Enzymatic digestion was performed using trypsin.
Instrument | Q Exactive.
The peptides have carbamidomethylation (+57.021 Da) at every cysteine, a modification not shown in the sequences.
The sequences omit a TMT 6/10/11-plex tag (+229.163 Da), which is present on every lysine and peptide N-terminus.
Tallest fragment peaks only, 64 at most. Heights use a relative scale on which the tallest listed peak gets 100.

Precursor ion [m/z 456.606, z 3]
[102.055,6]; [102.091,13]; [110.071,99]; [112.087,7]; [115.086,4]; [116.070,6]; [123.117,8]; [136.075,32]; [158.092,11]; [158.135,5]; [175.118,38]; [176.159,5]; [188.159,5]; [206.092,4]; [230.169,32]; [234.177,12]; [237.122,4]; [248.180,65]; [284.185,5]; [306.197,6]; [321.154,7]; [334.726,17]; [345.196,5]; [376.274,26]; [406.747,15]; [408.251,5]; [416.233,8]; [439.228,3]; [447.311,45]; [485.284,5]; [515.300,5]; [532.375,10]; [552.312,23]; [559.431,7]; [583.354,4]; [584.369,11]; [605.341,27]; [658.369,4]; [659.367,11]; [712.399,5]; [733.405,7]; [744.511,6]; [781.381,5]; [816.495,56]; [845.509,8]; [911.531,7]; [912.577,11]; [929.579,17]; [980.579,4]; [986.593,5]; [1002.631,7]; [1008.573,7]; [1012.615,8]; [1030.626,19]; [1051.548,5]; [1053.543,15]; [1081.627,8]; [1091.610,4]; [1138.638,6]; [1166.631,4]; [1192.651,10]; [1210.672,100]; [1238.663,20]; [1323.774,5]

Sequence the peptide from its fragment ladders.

In neutral form, the 3+ precursor at m/z 456.606 has a mass of 1366.796 Da.

The y ladder begins at 19.018 (water plus a proton) and is read from the C-terminus:
y1 175.118: +156.100 = R
y3 439.228: +264.110 = a gap that may be T + Y (this step gives no order)
y4 552.312: +113.084 = L/I
y6 781.381: +229.069 = a gap that may be D + N (this step gives no order)
Gap from the last y ion to MH+: 586.42 = K(+229.16) with the terminal +229.16

The b ladder begins at 1.007 (a proton) and is read from the N-terminus:
b ion 816.495: +815.488 = an open gap
b ion 929.579: +113.084 = L/I
b ion 1030.626: +101.047 = T
From the last b ion to the whole peptide (MH+ - H2O): 319.17 = a gap that may be R + Y (this step gives no order)

Joining the ladders at b 1030.626 and y 175.118: 163.07 = Y

Combined: K(229.069 Da)LTYR. These steps give only the mass of each gap. L stands for leucine or isoleucine, which have the same mass.

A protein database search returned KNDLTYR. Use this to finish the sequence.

ND accounts for the 229.069 gap (calc. 229.070).
Calculated mass 1366.797 Da; observed 1366.796 Da.

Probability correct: 0.98
Annotation: 112.087 is imm. R-NH3; 136.075 is imm. Y; 158.092 is y1-NH3+; 175.118 is y1+; 230.169 is whole tag; 321.154 is y2-NH3+; 439.228 is y3+; 552.312 is y4+; 559.431 is a1+; 781.381 is y6+; 816.495 is b3+; 929.579 is b4+; 1002.631 is a5+; 1012.615 is b5-H2O+; 1030.626 is b5+